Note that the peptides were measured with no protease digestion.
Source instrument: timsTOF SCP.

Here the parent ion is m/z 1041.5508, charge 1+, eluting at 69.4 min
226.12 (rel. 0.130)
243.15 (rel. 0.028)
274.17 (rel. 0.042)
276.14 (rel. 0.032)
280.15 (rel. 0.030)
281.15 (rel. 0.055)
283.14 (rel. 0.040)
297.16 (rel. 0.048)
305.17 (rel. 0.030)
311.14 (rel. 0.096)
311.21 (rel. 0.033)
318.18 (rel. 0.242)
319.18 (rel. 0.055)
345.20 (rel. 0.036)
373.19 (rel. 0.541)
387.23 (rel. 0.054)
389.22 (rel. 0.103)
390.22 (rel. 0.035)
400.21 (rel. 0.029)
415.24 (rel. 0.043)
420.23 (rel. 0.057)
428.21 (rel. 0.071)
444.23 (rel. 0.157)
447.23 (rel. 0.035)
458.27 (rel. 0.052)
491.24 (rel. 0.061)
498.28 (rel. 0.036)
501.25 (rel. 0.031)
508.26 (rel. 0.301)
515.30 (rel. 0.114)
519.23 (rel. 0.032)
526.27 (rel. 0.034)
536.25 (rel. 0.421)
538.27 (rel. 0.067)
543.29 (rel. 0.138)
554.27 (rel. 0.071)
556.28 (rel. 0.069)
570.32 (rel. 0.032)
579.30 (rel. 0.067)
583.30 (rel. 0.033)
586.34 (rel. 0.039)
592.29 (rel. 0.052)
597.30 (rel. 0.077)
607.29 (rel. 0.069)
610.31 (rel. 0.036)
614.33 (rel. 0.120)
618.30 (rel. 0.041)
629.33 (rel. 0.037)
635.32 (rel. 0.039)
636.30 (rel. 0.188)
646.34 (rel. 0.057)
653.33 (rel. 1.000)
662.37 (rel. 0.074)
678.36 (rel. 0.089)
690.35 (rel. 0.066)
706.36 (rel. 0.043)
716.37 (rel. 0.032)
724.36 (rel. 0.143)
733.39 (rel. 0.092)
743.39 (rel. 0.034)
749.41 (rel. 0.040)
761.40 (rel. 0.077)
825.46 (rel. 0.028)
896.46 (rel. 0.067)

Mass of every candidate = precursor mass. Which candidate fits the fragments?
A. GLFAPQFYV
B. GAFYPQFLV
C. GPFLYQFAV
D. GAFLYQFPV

Best fit: A
The counts of b and y ions that match are 9 for A, 2 for B, 2 for C and 3 for D.

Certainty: confident, 99%
Peak identities:
281.15	y2
428.21	y3
556.28	y4
653.33	y5
724.36	y6
318.18	b3
389.22	b4
614.33	b6
761.40	b7
538.27	y4-H2O
636.30	y5-NH3
597.30	b6-NH3
743.39	b7-H2O
586.34	a6
297.16	int APQ
373.19	int PQF
444.23	int FAPQ
536.25	int PQFY
390.22	b4 isotope